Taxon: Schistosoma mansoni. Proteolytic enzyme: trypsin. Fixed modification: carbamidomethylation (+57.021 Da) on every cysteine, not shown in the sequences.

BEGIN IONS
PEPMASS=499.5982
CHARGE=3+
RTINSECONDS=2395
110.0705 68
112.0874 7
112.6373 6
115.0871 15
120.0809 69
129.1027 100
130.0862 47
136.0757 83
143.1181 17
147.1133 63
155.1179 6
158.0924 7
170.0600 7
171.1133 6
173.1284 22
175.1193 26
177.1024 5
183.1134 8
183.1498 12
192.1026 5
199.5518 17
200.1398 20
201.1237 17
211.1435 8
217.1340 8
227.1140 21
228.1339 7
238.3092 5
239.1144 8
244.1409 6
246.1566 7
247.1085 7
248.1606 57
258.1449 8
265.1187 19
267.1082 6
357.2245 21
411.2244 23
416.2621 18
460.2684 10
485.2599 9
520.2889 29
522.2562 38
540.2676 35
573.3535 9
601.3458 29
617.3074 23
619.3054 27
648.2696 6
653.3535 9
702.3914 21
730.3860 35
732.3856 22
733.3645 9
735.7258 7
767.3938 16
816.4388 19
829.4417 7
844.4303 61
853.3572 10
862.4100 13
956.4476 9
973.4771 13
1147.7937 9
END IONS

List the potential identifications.
LSRPFENIEYTK
Estimated probability: 99%

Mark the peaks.
112.0874 R-NH3 immonium, 120.0809 F immonium, 129.1027 y1-H2O, 130.0862 y1-NH3, 136.0757 Y immonium, 147.1133 y1, 173.1284 a2, 183.1134 b2-H2O, 200.1398 internal NI-CO, 201.1237 b2, 228.1339 internal NI, 244.1409 internal SR, 247.1085 internal YT-H2O, 248.1606 y2, 265.1187 internal YT, 357.2245 b3, 411.2244 y3, 522.2562 y8^2, 540.2676 y4, 573.3535 a5, 601.3458 b5, 653.3535 y5, 702.3914 a6, 730.3860 b6, 767.3938 y6, 816.4388 a7, 844.4303 b7

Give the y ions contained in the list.
y1, y2, y3, y4, y5, y6 and y8.